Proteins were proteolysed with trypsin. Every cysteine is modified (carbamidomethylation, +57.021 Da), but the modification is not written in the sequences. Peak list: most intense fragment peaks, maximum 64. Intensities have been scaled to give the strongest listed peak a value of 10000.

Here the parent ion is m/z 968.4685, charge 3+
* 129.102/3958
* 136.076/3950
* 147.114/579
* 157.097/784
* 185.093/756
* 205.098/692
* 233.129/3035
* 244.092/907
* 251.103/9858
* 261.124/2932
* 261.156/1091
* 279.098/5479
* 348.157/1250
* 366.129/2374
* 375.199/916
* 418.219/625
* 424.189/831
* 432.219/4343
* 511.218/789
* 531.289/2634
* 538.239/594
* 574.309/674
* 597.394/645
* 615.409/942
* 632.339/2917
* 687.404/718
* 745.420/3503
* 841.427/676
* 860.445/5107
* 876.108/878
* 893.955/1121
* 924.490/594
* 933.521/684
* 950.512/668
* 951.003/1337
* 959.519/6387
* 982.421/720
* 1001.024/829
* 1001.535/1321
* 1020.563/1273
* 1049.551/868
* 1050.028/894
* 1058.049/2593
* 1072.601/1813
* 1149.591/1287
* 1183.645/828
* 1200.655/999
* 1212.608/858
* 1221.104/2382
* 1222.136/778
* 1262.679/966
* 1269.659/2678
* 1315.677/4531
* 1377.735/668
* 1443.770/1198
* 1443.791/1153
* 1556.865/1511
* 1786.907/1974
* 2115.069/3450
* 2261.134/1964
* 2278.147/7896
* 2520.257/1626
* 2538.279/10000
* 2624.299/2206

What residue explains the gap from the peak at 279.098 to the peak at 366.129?
The step is 87.031; serine (S) has residue mass 87.032 and matches it.

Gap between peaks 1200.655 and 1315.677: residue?
The separation is 115.022, consistent with aspartate (D) at residue mass 115.027.

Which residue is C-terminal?
Lysine, i.e. K.

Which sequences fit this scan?
* N[+0.9840]YSPYYNTIDDLKDQIVDLTVGNNK (confidence 0.90)

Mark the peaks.
y1-H2O at 129.102; imm. Y at 136.076; y1 at 147.114; VG internal at 157.097; SP internal at 185.093; PY-CO internal at 233.129; DQ internal at 244.092; a2 at 251.103; PY internal at 261.124; y2 at 261.156; b2 at 279.098; YSP internal at 348.157; b3 at 366.129; y3 at 375.199; PYY internal at 424.189; y4 at 432.219; YSPY internal at 511.218; y5 at 531.289; y6 at 632.339; y7 at 745.420; y8 at 860.445; y16^2+ at 893.955; y17^2+ at 950.512; y9 at 959.519; y18^2+ at 1001.024; y19-NH3^2+ at 1049.551; y19^2+ at 1058.049; y10 at 1072.601; y11-NH3 at 1183.645; y11 at 1200.655; y21-NH3^2+ at 1212.608; y21^2+ at 1221.104; y22^2+ at 1269.659; y12 at 1315.677; y13 at 1443.791; y14 at 1556.865; y16 at 1786.907; y19 at 2115.069; y20-NH3 at 2261.134; y20 at 2278.147; y22-H2O at 2520.257; y22 at 2538.279